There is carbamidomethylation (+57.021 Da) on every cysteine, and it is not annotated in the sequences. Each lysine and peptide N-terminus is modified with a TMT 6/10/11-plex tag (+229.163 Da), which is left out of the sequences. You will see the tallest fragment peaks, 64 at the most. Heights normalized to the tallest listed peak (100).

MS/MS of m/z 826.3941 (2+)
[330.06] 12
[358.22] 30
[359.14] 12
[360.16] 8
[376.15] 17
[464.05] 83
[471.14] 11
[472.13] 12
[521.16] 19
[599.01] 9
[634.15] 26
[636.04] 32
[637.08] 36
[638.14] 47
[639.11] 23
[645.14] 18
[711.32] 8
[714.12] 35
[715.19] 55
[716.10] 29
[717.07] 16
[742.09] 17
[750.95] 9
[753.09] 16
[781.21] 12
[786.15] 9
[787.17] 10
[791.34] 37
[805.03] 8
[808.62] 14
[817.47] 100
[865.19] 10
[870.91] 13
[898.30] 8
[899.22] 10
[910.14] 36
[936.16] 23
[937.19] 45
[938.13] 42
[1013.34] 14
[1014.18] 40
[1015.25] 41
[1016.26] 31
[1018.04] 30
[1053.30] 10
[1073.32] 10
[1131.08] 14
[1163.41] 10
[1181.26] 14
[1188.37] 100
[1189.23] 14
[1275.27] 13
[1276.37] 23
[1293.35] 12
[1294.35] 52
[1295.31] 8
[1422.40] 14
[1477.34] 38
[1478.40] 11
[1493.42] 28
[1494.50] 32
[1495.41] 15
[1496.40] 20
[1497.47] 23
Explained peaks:
464.05	y(4)
742.09	y(6)
870.91	y(7)
1018.04	y(8)
1131.08	y(9)
1294.35	y(10)
358.22	b(1)
521.16	b(2)
634.15	b(3)
781.21	b(4)
910.14	b(5)
1073.32	b(6)
1188.37	b(7)
1275.27	b(8)
1477.34	b(10)
1276.37	y(10)-H2O
330.06	a(1)
817.47	precursor-H2O²⁺
1189.23	b(7) 13C
1295.31	y(10) 13C
1478.40	b(10) 13C
Candidate: QYIFEYDSSDR 0.99
Formula: C71[13C]4H107N16[15N]O25; Matched intensity: 42%; Cleavages seen: 9 of 10; Source protein: Teneurin-2 (Tenm2, Q9WTS5); Measured neutral mass: 1650.774 Da; Order taken from the database: S9-D10

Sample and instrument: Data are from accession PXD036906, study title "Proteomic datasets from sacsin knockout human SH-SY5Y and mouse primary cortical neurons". Organism: Mus musculus. Digest: trypsin. Fragmentation type: CID. Fragments were measured at unit resolution, so match them within 0.5 m/z.